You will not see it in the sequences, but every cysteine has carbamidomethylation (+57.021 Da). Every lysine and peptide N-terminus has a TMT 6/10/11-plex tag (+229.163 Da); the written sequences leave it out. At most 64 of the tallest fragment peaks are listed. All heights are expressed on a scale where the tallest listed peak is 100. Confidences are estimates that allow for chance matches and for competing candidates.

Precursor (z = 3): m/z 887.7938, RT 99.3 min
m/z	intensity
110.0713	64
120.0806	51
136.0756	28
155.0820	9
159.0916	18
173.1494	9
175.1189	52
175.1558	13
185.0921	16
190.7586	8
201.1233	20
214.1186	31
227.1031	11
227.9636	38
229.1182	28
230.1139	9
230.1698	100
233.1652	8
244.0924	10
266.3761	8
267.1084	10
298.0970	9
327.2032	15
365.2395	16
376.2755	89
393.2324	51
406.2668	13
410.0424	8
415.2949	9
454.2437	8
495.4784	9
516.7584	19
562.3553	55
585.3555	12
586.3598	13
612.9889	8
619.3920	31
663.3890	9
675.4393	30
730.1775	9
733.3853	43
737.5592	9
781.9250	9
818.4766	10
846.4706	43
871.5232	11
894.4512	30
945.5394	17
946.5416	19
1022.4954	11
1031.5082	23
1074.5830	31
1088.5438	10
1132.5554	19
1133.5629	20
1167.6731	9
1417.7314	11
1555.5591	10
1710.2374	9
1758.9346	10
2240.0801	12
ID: YPWGLVEVENLTHCDFIALR (0.99)
PTMs: only the fixed ones
Error: -1.1 ppm
Source protein: Protein peanut (pnut, P40797)
Location: 362-381
Protein's organism: Drosophila melanogaster
Precursor neutral mass: 2660.360 Da
Explained peaks: 175.1189: y1, 619.3920: y5, 894.4512: y7, 1031.5082: y8, 1132.5554: y9, 393.2324: b1, 733.3853: b4, 846.4706: b5, 945.5394: b6, 1074.5830: b7, 365.2395: a1, 818.4766: a5, 454.2437: int(PWGL), 110.0713: imm(H), 120.0806: imm(F), 136.0756: imm(Y), 159.0916: imm(W), 230.1698: cleaved tag, 946.5416: b6 isotope, 1133.5629: y9 isotope

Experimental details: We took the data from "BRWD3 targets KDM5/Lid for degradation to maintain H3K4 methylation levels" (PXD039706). This sample is of Drosophila melanogaster origin. Sample details: material: embryos; time: 18-24 h after egg laying; extract: anti-HA immunoprecipitation; mixed conditions: BRWD3-HA IP and Oregon-R control IP, 3 replicates each. The proteins were cleaved with trypsin. Run on Orbitrap Fusion, fragmented with HCD.